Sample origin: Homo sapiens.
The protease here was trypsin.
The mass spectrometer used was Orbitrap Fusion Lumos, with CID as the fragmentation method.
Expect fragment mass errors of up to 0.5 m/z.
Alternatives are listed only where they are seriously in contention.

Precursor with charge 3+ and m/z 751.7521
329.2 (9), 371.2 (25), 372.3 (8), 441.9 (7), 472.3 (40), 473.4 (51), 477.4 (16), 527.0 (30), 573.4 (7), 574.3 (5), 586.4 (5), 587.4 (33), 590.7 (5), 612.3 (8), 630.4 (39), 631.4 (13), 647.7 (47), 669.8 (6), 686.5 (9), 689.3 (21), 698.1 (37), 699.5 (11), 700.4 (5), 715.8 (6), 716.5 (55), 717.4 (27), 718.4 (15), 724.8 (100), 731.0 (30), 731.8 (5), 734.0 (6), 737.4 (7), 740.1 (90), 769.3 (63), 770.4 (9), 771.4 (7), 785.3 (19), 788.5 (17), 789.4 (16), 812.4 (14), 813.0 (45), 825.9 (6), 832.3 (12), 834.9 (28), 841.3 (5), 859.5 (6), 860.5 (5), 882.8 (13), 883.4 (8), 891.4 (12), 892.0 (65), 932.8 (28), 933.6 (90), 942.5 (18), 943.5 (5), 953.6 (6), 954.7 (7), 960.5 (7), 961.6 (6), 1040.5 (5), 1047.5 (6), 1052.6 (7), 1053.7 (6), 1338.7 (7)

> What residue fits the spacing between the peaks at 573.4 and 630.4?
Observed difference: 57.0. Matching residue: glycine (G). Residue mass: 57.0.

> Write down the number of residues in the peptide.
The peptide has 21 residues.

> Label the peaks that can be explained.
mz,ion
371.2,y3
472.3,y4
573.4,y5
630.4,y6
717.4,y7
788.5,y8
859.5,y9
960.5,y10
686.5,y14 2+
329.2,b1
953.6,b8
477.4,b8 2+
1052.6,b9
527.0,b9 2+
647.7,b11 2+
698.1,b12 2+
769.3,b14 2+
812.4,b15 2+
891.4,b17 2+
612.3,y6-H2O
699.5,y7-H2O
882.8,b17-H2O 2+
372.3,y3 isotope
631.4,y6 isotope
718.4,y7 isotope

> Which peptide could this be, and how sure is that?
(tmt)-VPGNVDAAVQLTAASGTTPVR
Chance of being right: 99%

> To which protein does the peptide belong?
Sacsin (SACS, Q9NZJ4), residues 604 to 624.